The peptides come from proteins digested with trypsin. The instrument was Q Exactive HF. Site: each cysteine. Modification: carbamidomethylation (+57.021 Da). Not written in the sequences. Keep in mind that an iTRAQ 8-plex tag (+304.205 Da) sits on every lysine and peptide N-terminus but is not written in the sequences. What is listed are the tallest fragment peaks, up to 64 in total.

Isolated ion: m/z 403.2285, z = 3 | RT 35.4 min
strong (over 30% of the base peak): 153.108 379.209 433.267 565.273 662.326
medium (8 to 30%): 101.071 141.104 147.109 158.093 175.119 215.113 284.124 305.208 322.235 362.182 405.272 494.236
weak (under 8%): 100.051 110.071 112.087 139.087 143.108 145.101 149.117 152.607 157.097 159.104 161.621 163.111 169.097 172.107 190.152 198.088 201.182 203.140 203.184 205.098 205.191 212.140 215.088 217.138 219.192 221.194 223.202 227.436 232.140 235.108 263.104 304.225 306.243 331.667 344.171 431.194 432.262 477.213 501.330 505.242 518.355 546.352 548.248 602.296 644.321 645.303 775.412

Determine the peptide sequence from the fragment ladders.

Taking the precursor at m/z 403.2285 with its charge of 3+, we get a neutral mass of 1206.664 Da.

For the y series, read from the C-terminus and start from water plus a proton (19.018):
y1 175.119: +156.101 = R
y2 232.140: +57.021 = G
y3 379.209: +147.069 = F
y4 494.236: +115.027 = D
y5 565.273: +71.037 = A
y6 662.326: +97.053 = P
y7 775.412: +113.086 = L/I
The whole peptide (MH+) lies 432.26 above the last y ion, matching Q with the terminal +304.21

b series | from N-terminus | start H+ (1.007):
b1 433.267: +432.260 = Q with the terminal +304.21
b2 546.352: +113.085 = L/I

The peptide that matches is QLPADFGR, with a calculated mass of 1206.666 Da. The steps do not tell L from I, so the letters chosen there are not shown by the ladders.

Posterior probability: 99%
Fragment annotation:
Q immonium 101.071
R-NH3 immonium 112.087
int(PA-CO) 141.104
y1-NH3 158.093
int(PA) 169.097
y1 175.119
int(FG) 205.098
y2-NH3 215.113
y2 232.140
int(DF-CO) 235.108
int(DF) 263.104
int(PAD) 284.124
y6++ 331.667
y3-NH3 362.182
y3 379.209
a1 405.272
int(PADF) 431.194
b1 433.267
y4-NH3 477.213
y4 494.236
a2 518.355
b2 546.352
y5-NH3 548.248
y5 565.273
y6-H2O 644.321
y6-NH3 645.303
y6 662.326
y7 775.412